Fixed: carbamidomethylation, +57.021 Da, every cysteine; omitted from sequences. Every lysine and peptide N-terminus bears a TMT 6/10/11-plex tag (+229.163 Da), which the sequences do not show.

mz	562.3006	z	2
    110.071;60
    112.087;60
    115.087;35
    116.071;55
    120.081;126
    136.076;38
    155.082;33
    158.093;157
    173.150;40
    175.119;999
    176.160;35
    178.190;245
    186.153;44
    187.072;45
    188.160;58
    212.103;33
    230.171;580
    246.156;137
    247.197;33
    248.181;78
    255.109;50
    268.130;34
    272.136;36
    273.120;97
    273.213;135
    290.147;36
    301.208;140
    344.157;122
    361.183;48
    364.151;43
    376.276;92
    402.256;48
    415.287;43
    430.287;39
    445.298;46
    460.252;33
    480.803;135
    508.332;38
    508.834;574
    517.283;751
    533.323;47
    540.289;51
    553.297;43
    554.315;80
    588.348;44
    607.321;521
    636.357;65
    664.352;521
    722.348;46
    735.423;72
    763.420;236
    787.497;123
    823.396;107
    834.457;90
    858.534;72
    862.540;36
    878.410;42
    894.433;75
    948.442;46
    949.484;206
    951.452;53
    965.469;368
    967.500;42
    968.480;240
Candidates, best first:
1) ATDFVADR (99%)
Chemical formula: C46[13C]4H79N12[15N]O16; Calculated mass: 1122.5872 Da; Precursor neutral mass: 1122.587 Da
Peak annotations: 175.119 -> y1, 290.147 -> y2, 361.183 -> y3, 460.252 -> y4, 607.321 -> y5, 722.348 -> y6, 823.396 -> y7, 301.208 -> b1, 402.256 -> b2, 517.283 -> b3, 664.352 -> b4, 763.420 -> b5, 834.457 -> b6, 949.484 -> b7, 158.093 -> y1-NH3, 272.136 -> y2-H2O, 273.120 -> y2-NH3, 344.157 -> y3-NH3, 273.213 -> a1, 636.357 -> a4, 735.423 -> a5, 553.297 -> p-H2O++, 187.072 -> int(AD), 364.151 -> int(TDF), 112.087 -> imm(R-NH3), 120.081 -> imm(F), 230.171 -> intact tag

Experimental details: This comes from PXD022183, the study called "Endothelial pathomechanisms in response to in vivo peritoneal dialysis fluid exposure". The biological material was derived from Homo sapiens. Cleavage enzyme: trypsin. The instrument was Q Exactive, and the fragmentation method was HCD.